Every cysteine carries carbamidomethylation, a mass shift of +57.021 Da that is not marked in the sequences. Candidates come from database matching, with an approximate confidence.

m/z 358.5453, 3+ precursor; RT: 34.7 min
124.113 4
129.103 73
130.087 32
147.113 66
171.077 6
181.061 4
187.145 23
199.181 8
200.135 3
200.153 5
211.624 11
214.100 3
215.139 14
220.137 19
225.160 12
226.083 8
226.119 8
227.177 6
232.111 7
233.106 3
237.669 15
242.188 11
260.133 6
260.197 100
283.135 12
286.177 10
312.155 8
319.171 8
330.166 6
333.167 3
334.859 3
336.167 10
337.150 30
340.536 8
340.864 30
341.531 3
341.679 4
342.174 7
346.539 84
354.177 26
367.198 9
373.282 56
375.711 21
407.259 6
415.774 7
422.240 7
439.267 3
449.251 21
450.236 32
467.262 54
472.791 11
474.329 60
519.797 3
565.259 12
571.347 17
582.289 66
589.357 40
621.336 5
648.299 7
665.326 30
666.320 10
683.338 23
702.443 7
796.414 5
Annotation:
129.103	y1-H2O
130.087	y1-NH3
147.113	y1
187.145	y3^2+
199.181	internal LI-CO
215.139	internal TL
226.083	b2-H2O
227.177	internal LI
237.669	y4^2+
242.188	y2-H2O
260.197	y2
286.177	y5-H2O^2+
312.155	internal LDT-H2O
330.166	internal LDT
342.174	b6-H2O^2+
354.177	b3-H2O
373.282	y3
407.259	y7-NH3^2+
415.774	y7^2+
467.262	b4-H2O
472.791	y8^2+
474.329	y4
571.347	y5-H2O
582.289	b5-H2O
589.357	y5
683.338	b6-H2O
702.443	y6
796.414	b7-H2O
Assignment: ENKLDTLIK [almost certain]
PTMs: none | Calculated monoisotopic mass: 1072.6128 Da | Share of listed intensity explained: 63% | Bond coverage: 8 of 8 | Protein match: Ankyrin repeat and MYND domain-containing protein 2 (ANKMY2, Q8IV38) | Measured neutral mass: 1072.614 Da

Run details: The sample material stems from Homo sapiens. Fragmented using HCD.